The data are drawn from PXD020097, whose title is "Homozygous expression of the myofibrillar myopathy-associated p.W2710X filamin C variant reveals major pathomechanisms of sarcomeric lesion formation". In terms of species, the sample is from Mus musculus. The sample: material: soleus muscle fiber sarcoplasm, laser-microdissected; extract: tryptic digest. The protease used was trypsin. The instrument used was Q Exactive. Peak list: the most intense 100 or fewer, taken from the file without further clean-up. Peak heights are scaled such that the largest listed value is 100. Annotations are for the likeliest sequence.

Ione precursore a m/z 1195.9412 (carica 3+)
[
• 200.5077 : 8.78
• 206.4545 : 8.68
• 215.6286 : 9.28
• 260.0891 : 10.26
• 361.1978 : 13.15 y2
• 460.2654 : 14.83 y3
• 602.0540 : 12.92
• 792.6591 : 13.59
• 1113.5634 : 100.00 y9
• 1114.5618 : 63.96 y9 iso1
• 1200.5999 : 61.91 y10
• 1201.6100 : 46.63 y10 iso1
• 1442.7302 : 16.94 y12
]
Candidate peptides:
* FSKPLEPVEGELGGTVMLVC[+57.0215]ELSPEQAEVVWR 60%
Measured neutral mass: 3584.802 Da